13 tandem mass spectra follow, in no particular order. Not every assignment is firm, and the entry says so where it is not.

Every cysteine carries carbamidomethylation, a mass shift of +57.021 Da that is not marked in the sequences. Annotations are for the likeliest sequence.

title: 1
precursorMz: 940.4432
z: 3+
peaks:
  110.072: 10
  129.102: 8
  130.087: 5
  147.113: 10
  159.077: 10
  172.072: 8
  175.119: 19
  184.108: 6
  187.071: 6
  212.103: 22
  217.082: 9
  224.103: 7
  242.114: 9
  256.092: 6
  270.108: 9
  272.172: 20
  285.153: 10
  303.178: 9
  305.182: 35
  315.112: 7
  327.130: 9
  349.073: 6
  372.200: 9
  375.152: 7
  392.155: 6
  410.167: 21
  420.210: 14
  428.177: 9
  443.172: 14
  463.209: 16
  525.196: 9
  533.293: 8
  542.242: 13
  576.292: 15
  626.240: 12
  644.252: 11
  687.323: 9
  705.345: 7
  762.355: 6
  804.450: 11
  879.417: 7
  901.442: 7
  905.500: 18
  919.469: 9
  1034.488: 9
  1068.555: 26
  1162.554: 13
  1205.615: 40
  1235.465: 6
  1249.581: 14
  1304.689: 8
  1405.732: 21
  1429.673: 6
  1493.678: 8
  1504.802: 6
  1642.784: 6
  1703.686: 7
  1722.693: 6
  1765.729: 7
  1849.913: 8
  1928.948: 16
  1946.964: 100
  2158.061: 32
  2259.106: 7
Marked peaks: 110.07 [Imm-H], 129.10 [y1-18], 130.09 [y1-17], 147.11 [y1], 159.08 [a2], 184.11 [internal-PN-28], 187.07 [b2], 212.10 [internal-PN], 217.08 [internal-TD], 270.11 [b3-18], 305.18 [y3], 315.11 [internal-PGC], 327.13 [b4-18], 375.15 [internal-TGTD], 420.21 [y4], 428.18 [b5-18], 443.17 [internal-PGCQ], 533.29 [y5], 542.24 [internal-PGCQV], 644.25 [b7-18], 804.45 [y8], 905.50 [y9], 1068.56 [y10], 1205.62 [y11], 1304.69 [y12], 1405.73 [y13], 1504.80 [y14], 1849.91 [y17], 1928.95 [y18-18], 1946.96 [y18], 2158.06 [y20], 2259.11 [y21]
Match: EGTGTDTPNPGCQVTVHYTGTLLDGTK
Match confidence: very strong
Calculated mass: 2818.3080 Da

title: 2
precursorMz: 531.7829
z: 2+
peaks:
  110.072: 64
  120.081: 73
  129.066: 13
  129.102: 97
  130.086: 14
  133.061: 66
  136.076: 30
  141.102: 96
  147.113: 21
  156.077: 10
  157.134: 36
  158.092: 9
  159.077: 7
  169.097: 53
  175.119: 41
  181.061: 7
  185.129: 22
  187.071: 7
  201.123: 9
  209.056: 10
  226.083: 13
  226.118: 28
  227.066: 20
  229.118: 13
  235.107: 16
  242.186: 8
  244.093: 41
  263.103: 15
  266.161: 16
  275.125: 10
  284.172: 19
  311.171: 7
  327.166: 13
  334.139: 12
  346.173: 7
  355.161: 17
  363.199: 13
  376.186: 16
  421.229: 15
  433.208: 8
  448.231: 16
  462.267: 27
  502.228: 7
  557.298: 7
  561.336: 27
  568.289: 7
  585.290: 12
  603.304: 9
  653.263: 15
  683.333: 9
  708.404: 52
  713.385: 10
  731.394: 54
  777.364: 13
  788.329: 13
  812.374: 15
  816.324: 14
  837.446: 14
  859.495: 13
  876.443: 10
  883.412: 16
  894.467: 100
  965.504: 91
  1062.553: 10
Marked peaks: -
Match: unknown

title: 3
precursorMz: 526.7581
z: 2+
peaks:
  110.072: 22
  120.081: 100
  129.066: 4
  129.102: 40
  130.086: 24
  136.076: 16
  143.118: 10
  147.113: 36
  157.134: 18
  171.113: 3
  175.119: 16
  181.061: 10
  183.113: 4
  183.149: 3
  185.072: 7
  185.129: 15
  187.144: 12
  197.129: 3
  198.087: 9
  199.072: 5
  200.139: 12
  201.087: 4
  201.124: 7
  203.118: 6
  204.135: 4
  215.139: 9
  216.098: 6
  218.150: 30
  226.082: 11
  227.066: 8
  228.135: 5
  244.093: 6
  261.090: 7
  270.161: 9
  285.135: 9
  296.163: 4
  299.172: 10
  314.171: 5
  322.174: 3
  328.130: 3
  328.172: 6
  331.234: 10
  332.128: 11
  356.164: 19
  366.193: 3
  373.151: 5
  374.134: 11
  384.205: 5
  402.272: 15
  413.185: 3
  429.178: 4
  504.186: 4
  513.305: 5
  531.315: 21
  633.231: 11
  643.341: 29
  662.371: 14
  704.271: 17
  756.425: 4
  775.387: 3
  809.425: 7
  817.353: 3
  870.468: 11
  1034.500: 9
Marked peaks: 120.08 [Imm-F], 129.10 [y1-18], 130.09 [y1-17], 147.11 [y1], 157.13 [internal-AL-28], 185.13 [internal-AL], 200.14 [y2-18], 201.09 [internal-EA], 201.12 [y2-17], 216.10 [a2], 218.15 [y2], 226.08 [b2-18], 227.07 [b2-17], 244.09 [b2], 261.09 [internal-ME], 296.16 [internal-EAL-18], 314.17 [internal-EAL], 331.23 [y3], 332.13 [internal-MEA], 373.15 [b3-18], 374.13 [b3-17], 402.27 [y4], 513.31 [y5-18], 531.32 [y5], 633.23 [b5-18], 704.27 [b6-18], 809.43 [y7], 817.35 [b7-18]
Match: QDFMEALAK
Match confidence: very strong
Calculated mass: 1051.5008 Da

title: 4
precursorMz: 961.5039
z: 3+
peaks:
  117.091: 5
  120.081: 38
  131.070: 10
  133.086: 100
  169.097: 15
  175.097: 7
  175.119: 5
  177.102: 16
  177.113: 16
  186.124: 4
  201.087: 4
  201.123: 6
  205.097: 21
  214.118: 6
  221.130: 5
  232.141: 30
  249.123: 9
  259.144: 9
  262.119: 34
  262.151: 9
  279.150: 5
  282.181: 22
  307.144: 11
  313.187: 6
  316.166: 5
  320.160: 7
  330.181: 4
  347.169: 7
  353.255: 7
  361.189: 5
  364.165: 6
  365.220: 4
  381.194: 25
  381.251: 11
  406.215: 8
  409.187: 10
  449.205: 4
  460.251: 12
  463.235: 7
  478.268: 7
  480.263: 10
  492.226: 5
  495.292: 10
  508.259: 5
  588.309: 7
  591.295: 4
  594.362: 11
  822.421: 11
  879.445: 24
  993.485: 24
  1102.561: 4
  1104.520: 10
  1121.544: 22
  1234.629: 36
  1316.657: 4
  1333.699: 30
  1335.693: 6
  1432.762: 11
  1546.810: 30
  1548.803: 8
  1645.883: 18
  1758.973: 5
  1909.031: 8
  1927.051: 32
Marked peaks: 120.08 [Imm-F], 169.10 [internal-PA], 175.12 [y1], 177.10 [a2], 186.12 [internal-VN-28], 201.09 [internal-AE], 201.12 [internal-VT], 205.10 [b2], 214.12 [internal-VN], 221.13 [internal-TF-28], 232.14 [y2], 249.12 [internal-TF], 262.12 [b3], 282.18 [internal-PAL], 313.19 [internal-VNV], 320.16 [internal-TFA], 347.17 [y3], 381.19 [a4], 381.25 [internal-PALV], 409.19 [b4], 449.21 [internal-TFAE], 460.25 [y4], 480.26 [a5], 495.29 [internal-PALVN], 508.26 [b5], 588.31 [y5], 591.30 [b6-18], 594.36 [internal-PALVNV], 822.42 [y7], 879.45 [y8], 993.49 [y9], 1104.52 [y10-17], 1121.54 [y10], 1234.63 [y11], 1333.70 [y12], 1432.76 [y13], 1546.81 [y14], 1645.88 [y15], 1758.97 [y16], 1909.03 [y18-18], 1927.05 [y18]
Match: GFGFVTFAEPALVNVVLQNGPHQLDGR
Match confidence: very strong
Calculated mass: 2881.4875 Da

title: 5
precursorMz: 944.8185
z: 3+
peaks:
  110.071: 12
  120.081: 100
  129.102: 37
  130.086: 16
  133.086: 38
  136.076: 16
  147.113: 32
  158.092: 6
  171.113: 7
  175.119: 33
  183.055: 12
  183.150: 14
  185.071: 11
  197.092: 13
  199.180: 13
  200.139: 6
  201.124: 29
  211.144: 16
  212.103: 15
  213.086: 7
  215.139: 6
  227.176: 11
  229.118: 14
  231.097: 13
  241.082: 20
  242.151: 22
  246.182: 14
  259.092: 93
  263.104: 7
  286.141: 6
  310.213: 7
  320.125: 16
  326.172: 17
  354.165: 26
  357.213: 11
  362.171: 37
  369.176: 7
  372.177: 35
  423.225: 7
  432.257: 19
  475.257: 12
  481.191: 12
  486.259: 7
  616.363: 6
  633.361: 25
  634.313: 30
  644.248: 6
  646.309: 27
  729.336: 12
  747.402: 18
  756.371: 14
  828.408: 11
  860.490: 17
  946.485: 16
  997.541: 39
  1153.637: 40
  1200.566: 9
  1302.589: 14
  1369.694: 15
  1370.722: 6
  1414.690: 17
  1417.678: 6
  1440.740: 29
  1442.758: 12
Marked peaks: 110.07 [Imm-H], 120.08 [Imm-F], 158.09 [y1-17], 171.11 [internal-GL], 175.12 [y1], 199.18 [internal-II-28], 201.12 [internal-TV], 215.14 [internal-LT], 227.18 [internal-II], 231.10 [a2], 241.08 [b2-18], 242.15 [internal-IQ], 259.09 [b2], 263.10 [internal-FD], 286.14 [internal-DGL], 320.13 [internal-FDG], 354.17 [b3-18], 372.18 [b3], 432.26 [y4], 634.31 [y6], 747.40 [y7], 860.49 [y8], 997.54 [y9], 1153.64 [y11], 1369.69 [y13], 1440.74 [y14]
Match: EEIIQFFDGLTVATDGVHLLSDVTGR
Match confidence: strong
Calculated mass: 2831.4341 Da

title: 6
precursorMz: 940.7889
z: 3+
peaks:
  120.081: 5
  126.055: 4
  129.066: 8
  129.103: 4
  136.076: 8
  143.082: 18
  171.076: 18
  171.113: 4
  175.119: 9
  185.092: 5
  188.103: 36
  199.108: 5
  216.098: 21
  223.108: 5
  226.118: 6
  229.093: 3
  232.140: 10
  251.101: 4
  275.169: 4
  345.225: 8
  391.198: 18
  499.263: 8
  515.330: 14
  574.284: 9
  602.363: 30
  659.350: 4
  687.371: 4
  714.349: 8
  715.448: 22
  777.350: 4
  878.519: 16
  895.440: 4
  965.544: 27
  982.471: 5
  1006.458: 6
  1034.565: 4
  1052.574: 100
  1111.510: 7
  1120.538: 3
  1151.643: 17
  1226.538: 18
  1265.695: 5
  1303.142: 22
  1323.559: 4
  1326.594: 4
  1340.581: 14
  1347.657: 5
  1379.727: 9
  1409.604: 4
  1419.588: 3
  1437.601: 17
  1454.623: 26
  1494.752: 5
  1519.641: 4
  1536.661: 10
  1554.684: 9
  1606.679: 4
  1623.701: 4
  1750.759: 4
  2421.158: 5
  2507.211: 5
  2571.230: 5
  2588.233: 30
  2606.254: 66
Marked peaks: 136.08 [Imm-Y], 171.11 [internal-GL], 175.12 [y1], 185.09 [internal-PS], 188.10 [a2], 199.11 [internal-TP], 216.10 [b2], 223.11 [internal-SY-28], 229.09 [internal-NN], 232.14 [y2], 251.10 [internal-SY], 345.23 [y3], 499.26 [internal-PSASR], 515.33 [y5], 602.36 [y6], 714.35 [b7], 715.45 [y7], 878.52 [y8], 965.54 [y9], 1034.57 [y10-18], 1052.57 [y10], 1151.64 [y11], 1265.70 [y12], 1303.14 [y25^2+], 1326.59 [b13], 1379.73 [y13], 1494.75 [y14], 1750.76 [b17-18], 2421.16 [y23], 2571.23 [b25-18], 2588.23 [y25-17]
Match: NTPSASRPANNSEDNNVSSYLSGLLGR
Match confidence: very strong
Calculated mass: 2819.3434 Da

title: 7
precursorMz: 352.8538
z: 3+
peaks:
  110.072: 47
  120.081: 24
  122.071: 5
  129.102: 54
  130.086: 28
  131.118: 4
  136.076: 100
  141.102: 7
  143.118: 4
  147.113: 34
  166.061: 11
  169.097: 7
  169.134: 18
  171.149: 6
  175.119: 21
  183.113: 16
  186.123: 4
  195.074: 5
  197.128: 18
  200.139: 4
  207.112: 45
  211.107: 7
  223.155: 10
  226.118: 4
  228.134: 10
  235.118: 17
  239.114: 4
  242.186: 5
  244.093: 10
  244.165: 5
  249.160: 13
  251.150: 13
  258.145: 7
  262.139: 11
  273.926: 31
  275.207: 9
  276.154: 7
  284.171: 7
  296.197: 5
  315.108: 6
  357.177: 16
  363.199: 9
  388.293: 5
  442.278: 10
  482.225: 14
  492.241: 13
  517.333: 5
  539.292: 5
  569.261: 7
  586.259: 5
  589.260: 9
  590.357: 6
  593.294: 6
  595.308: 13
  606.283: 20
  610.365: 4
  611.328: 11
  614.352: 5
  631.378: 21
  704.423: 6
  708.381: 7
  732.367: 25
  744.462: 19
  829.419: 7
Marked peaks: -
Match: unidentified

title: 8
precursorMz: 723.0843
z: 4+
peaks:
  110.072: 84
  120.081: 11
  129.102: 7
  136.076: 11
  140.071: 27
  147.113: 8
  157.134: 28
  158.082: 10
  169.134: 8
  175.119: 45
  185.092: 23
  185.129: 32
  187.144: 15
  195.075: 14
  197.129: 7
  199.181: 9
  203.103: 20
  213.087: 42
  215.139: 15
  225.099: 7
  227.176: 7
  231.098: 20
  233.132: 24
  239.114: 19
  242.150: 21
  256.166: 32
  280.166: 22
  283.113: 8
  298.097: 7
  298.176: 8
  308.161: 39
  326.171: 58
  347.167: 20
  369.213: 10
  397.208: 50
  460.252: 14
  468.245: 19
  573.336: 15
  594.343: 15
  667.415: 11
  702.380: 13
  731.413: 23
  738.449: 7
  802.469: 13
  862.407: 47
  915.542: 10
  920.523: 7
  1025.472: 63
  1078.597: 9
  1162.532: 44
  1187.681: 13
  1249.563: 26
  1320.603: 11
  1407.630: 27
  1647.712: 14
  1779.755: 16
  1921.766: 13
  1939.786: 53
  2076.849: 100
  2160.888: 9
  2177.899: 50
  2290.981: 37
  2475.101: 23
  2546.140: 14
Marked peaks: 110.07 [Imm-H], 136.08 [Imm-Y], 157.13 [internal-LA-28], 175.12 [y1], 185.13 [internal-LA], 187.14 [internal-TL-28], 197.13 [internal-TL-18], 199.18 [internal-IL-28], 203.10 [a2], 213.09 [b2-18], 215.14 [internal-TL], 225.10 [internal-SH], 227.18 [internal-IL], 231.10 [b2], 239.11 [internal-TH], 256.17 [internal-LAA], 298.10 [internal-HC], 326.17 [b3-18], 347.17 [y3], 397.21 [b4-18], 460.25 [y4], 468.25 [b5-18], 573.34 [y5], 702.38 [y6], 862.41 [y7], 1025.47 [y8], 1162.53 [y9], 1249.56 [y10], 1320.60 [y11], 1407.63 [y12], 1647.71 [y14-17], 1779.76 [y15], 1921.77 [y16-18], 1939.79 [y16], 2076.85 [y17], 2160.89 [y18-17], 2177.90 [y18], 2290.98 [y19], 2475.10 [y21], 2546.14 [y22]
Match: ETLAAILTHCDQESASHYCELLGDR
Match confidence: very strong
Calculated mass: 2888.3069 Da

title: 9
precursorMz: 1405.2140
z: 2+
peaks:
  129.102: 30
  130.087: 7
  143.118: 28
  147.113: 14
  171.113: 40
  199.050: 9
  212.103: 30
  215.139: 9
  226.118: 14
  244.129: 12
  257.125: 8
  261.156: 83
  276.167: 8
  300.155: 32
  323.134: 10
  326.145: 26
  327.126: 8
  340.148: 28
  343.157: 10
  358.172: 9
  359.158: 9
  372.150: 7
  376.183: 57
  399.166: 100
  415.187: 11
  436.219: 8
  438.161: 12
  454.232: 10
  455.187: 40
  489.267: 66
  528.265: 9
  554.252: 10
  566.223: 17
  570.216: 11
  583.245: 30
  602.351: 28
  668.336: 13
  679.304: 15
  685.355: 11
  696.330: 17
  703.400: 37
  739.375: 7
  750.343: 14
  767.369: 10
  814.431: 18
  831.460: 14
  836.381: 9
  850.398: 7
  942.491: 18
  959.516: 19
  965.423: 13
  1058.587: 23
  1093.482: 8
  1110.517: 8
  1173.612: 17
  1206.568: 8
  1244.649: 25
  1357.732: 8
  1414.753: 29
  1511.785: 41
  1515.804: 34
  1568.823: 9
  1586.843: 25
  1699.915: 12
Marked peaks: 129.10 [y1-18], 130.09 [y1-17], 143.12 [a2], 147.11 [y1], 171.11 [b2], 212.10 [internal-PN], 215.14 [internal-TI], 244.13 [y2-17], 257.13 [internal-QQ], 261.16 [y2], 300.16 [b3], 326.15 [internal-PNN], 358.17 [y3-18], 359.16 [y3-17], 372.15 [internal-NEQ], 376.18 [y3], 455.19 [internal-PNNE], 489.27 [y4], 528.27 [b5], 583.25 [internal-PNNEQ], 602.35 [y5], 696.33 [internal-PNNEQL], 703.40 [y6], 814.43 [y7-17], 831.46 [y7], 836.38 [b8-17], 942.49 [y8-17], 959.52 [y8], 965.42 [b9-17], 1058.59 [y9], 1093.48 [b10-17], 1173.61 [y10], 1206.57 [b11-17], 1244.65 [y11], 1357.73 [y12], 1414.75 [y13], 1515.80 [y14], 1568.82 [y15-18], 1586.84 [y15], 1699.92 [y16]
Match: GLELDPNNEQLATGLADVQQTIIDNK
Match confidence: very strong
Calculated mass: 2808.4141 Da

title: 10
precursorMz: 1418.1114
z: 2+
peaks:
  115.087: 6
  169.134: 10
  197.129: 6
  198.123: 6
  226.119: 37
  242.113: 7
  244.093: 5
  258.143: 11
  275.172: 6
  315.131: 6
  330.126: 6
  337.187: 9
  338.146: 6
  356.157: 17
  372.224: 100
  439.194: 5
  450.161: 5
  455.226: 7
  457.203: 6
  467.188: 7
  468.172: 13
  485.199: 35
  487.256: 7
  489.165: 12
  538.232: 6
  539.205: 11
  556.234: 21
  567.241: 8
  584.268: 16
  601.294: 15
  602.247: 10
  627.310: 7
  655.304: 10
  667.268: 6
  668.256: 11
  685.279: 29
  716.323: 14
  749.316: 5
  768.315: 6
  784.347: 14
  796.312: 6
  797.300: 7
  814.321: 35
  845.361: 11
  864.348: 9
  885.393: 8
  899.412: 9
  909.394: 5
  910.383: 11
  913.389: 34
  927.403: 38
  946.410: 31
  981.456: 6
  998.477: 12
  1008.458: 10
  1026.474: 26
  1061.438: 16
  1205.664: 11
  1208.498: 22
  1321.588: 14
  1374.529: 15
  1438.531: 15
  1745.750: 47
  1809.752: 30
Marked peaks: 169.13 [a2], 197.13 [b2], 198.12 [internal-PQ-28], 226.12 [internal-PQ], 242.11 [internal-PGS], 244.09 [internal-NE], 258.14 [y2-17], 275.17 [y2], 315.13 [internal-NEA], 356.16 [internal-PGSN], 372.22 [y3], 455.23 [b5], 485.20 [internal-PGSNE], 487.26 [y4], 489.17 [internal-PEM(ox)D], 556.23 [internal-PGSNEA], 567.24 [b6-17], 584.27 [b6], 601.29 [y5], 602.25 [internal-PEM(ox)DI], 627.31 [a7], 655.30 [b7], 716.32 [y6], 749.32 [internal-PEM(ox)DIF], 784.35 [b8], 845.36 [y7], 885.39 [a9], 913.39 [b9], 946.41 [y8], 998.48 [a10], 1008.46 [b10-18], 1026.47 [b10], 1061.44 [y9], 1208.50 [y10], 1321.59 [y11], 1745.75 [y15-64], 1809.75 [y15]
Match: VPGSNEAEELPEM(ox)DIFDTEDNDPQK
Match confidence: very strong
Calculated mass: 2834.2076 Da

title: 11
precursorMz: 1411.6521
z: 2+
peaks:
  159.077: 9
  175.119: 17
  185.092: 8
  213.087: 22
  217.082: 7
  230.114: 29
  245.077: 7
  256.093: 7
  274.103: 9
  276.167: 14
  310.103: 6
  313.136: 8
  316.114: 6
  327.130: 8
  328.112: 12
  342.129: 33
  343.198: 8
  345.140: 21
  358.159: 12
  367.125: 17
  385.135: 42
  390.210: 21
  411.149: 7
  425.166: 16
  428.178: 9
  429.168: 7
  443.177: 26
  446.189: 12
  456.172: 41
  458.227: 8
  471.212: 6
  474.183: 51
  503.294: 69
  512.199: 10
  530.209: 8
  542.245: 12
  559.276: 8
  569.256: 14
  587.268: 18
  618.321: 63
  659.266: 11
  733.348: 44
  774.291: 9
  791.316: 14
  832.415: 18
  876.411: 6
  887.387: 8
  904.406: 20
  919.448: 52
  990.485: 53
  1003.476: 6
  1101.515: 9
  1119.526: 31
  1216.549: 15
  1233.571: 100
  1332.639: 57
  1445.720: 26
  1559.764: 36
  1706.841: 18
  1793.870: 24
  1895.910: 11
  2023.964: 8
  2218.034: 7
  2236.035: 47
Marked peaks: 159.08 [internal-TG], 175.12 [y1], 185.09 [internal-PD-28], 213.09 [internal-PD], 217.08 [a2], 230.11 [internal-TGA], 245.08 [b2], 256.09 [internal-DTG-18], 274.10 [internal-DTG], 276.17 [y2], 328.11 [b3-18], 342.13 [internal-PDE], 343.20 [internal-TGAL], 345.14 [internal-DTGA], 385.14 [b4-18], 390.21 [y3], 443.18 [internal-PDET], 446.19 [a5], 456.17 [b5-18], 474.18 [b5], 503.29 [y4], 530.21 [internal-PDETS], 559.28 [a6], 569.26 [b6-18], 587.27 [b6], 618.32 [y5], 733.35 [y6], 832.42 [y7], 919.45 [y8], 990.49 [y9], 1003.48 [y18-18^2+], 1101.52 [y10-18], 1119.53 [y10], 1216.55 [y11-17], 1233.57 [y11], 1332.64 [y12], 1445.72 [y13], 1559.76 [y14], 1706.84 [y15], 1793.87 [y16], 2023.96 [y18], 2218.03 [y20-18], 2236.04 [y20]
Match: EDTGALPDETSFNLVNEASVDDLNTR
Match confidence: very strong
Calculated mass: 2821.2890 Da

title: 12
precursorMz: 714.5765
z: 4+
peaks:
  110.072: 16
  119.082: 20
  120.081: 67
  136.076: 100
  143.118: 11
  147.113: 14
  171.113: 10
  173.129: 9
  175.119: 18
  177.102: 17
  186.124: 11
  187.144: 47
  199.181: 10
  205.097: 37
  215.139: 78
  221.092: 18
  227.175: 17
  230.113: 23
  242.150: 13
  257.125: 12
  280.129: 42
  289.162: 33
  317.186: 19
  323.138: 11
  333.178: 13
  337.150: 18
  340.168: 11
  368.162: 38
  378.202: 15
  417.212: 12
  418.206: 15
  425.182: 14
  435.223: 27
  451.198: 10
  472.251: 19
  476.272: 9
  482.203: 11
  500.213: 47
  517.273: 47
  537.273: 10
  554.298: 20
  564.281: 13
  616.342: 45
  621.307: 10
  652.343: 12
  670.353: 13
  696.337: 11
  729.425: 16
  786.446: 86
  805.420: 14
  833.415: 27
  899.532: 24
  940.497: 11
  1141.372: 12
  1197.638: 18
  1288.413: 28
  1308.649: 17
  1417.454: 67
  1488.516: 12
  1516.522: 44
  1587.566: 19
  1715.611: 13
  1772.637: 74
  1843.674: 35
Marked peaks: 110.07 [Imm-H], 175.12 [y1], 242.15 [internal-GAL], 257.13 [internal-AQG], 289.16 [y2], 418.21 [y3], 517.27 [y4], 616.34 [y5], 729.43 [y6], 786.45 [y7], 899.53 [y8], 1141.37 [b9], 1288.41 [b10], 1417.45 [b11], 1516.52 [b12], 1587.57 [b13], 1715.61 [b14], 1772.64 [b15], 1843.67 [b16]
Match: HCHEESCSNM(ox)EVAQGALLGLVVENR
Match confidence: very strong
Calculated mass: 2854.2796 Da

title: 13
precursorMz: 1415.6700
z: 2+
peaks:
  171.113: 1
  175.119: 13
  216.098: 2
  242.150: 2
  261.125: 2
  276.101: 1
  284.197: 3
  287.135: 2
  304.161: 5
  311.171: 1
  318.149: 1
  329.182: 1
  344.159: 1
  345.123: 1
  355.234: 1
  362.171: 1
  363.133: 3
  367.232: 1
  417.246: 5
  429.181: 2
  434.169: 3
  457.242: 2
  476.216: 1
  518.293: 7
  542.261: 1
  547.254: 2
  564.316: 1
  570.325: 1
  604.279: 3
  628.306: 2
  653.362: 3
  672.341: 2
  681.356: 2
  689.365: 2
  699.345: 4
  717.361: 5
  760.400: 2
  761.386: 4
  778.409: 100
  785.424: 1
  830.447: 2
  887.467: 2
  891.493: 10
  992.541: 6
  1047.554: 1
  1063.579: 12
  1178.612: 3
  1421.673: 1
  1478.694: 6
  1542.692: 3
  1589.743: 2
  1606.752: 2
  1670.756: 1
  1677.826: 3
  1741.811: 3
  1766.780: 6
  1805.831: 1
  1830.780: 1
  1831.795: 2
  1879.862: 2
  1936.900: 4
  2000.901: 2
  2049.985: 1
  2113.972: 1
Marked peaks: 171.11 [b2], 175.12 [y1], 216.10 [internal-SQ], 242.15 [internal-GIA], 261.13 [internal-M(ox)I], 276.10 [internal-QM(ox)], 284.20 [b3], 287.14 [y2-17], 304.16 [y2], 318.15 [internal-M(ox)IG], 329.18 [internal-GIAS], 344.16 [internal-PYT-18], 345.12 [internal-SQM(ox)-18], 355.23 [b4], 362.17 [internal-PYT], 363.13 [internal-SQM(ox)], 417.25 [y3], 434.17 [internal-ASQM(ox)], 476.22 [internal-SQM(ox)I], 518.29 [y4], 570.33 [b6], 653.36 [b7-64], 681.36 [y5], 689.37 [a7], 699.35 [b7-18], 717.36 [b7], 760.40 [y6-18], 761.39 [y6-17], 778.41 [y6], 830.45 [b8], 887.47 [b9], 891.49 [y7], 992.54 [y8], 1063.58 [y9], 1178.61 [y10], 1421.67 [y12-64], 1478.69 [y13-64], 1542.69 [y13], 1606.75 [y14-64], 1670.76 [y14], 1766.78 [y15-64], 1830.78 [y15], 1831.80 [y15 M+1], 1879.86 [y16-64], 1936.90 [y17-64], 2000.90 [y17], 2049.99 [y18-64], 2113.97 [y18]
Match: IGIASQM(ox)IGLCQGCM(ox)DATIPYTLER
Match confidence: very strong
Calculated mass: 2829.3169 Da

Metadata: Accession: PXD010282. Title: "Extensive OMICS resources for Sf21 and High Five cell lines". Species in the dataset: Spodoptera frugiperda and Trichoplusia ni. Proteolysis: trypsin. These are deconvoluted peaks, so an ion of higher charge, the precursor included, can appear at its 1+ m/z.